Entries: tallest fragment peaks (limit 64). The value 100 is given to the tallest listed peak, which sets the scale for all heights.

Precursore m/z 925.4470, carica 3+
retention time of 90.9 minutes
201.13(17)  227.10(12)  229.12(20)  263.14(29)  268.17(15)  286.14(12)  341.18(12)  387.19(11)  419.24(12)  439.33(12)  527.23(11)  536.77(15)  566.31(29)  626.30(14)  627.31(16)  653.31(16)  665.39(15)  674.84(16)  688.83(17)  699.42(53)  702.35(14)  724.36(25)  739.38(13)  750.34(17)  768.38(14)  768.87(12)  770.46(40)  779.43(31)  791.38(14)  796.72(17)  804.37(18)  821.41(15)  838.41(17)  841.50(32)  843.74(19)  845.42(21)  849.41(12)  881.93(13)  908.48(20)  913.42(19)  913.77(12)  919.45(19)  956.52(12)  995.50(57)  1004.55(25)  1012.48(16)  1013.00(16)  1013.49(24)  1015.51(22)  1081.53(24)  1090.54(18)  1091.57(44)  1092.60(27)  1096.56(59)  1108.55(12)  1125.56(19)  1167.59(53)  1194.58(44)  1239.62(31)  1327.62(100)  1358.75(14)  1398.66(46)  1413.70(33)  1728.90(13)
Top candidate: LDGTPEHYVINHAC(+57.02)ATSENVFRPF
Match confidence: very strong, 99%
Could also be: none
PTMs: carbamidomethylation on C14
Formula: C123H180N34O38S
Cleavages seen: 20 of 23
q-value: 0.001
Measured neutral mass: 2773.319 Da
Labelled peaks:
201.13(17) [a(2)]  227.10(12) [int PE]  229.12(20) [b(2)]  263.14(29) [y(2)]  268.17(15) [?]  286.14(12) [b(3)]  341.18(12) [?]  387.19(11) [b(4)]  419.24(12) [y(3)]  439.33(12) [?]  527.23(11) [int PEHY]  536.77(15) [?]  566.31(29) [y(4)]  626.30(14) [int PEHYV]  627.31(16) [?]  653.31(16) [?]  665.39(15) [y(5)]  674.84(16) [?]  688.83(17) [b(12)++]  699.42(53) [?]  702.35(14) [?]  724.36(25) [b(13)++]  739.38(13) [int PEHYVI]  750.34(17) [b(7)]  768.38(14) [y(13)++]  768.87(12) [?]  770.46(40) [?]  779.43(31) [y(6)]  791.38(14) [?]  796.72(17) [?]  804.37(18) [b(14)++]  821.41(15) [?]  838.41(17) [?]  841.50(32) [?]  843.74(19) [?]  845.42(21) [?]  849.41(12) [y(22)+++]  881.93(13) [y(15)++]  908.48(20) [y(7)]  913.42(19) [b(8)]  913.77(12) [?]  919.45(19) [precursor-H2O+++]  956.52(12) [?]  995.50(57) [y(8)]  1004.55(25) [?]  1012.48(16) [b(9)]  1013.00(16) [y(17)++]  1013.49(24) [?]  1015.51(22) [?]  1081.53(24) [y(18)++]  1090.54(18) [?]  1091.57(44) [?]  1092.60(27) [?]  1096.56(59) [y(9)]  1108.55(12) [?]  1125.56(19) [b(10)]  1167.59(53) [y(10)]  1194.58(44) [y(20)++]  1239.62(31) [b(11)]  1327.62(100) [y(11)]  1358.75(14) [?]  1398.66(46) [y(12)]  1413.70(33) [?]  1728.90(13) [?]

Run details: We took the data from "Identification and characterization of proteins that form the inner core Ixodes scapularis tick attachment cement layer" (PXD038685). Species in the dataset: Ixodes scapularis and Oryctolagus cuniculus. Sample conditions: extract: urea protein extract, trypsin digest. The proteins had been digested by trypsin. These spectra were measured on Q Exactive HF.